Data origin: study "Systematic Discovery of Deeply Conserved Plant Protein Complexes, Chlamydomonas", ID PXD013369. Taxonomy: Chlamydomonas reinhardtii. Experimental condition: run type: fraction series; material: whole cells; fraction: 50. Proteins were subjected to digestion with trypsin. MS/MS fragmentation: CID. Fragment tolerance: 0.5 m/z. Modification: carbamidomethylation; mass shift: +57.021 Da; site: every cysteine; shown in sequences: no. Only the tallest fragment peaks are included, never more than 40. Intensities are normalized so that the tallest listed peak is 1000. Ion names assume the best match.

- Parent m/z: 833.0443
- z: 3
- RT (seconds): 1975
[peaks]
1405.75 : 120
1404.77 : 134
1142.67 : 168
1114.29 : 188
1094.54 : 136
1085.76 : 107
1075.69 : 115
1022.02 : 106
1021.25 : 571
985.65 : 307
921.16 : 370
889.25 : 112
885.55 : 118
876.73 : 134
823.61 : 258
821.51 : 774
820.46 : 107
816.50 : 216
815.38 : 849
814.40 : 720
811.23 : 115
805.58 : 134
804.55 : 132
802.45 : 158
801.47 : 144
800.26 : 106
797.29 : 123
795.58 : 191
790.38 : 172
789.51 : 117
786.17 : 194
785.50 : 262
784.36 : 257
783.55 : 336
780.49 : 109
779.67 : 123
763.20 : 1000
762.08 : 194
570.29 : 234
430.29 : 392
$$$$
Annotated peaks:
ion	m/z
y14^2+	821.51
y15^2+ +Q	885.55
y16^2+ +A	921.16
y17^2+ +E	985.65
y18^2+ +A	1021.25
y19^2+ +E	1085.76
y20^2+ +G	1114.29
y21^2+ +G	1142.67
y21^3+	762.08
b16^2+	783.55
b17^2+ or y15-H2O^2+	876.73
Match: AAAGGEAEAQPSM(ox)LQHWDEQGAAR
Confidence: very likely
Close rivals: none
Formula: C103H157N33O38S | Error: +0.9 ppm | Share of listed intensity explained: 32% | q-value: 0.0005 | Stretches of unproven order: P11-H16, W17-R24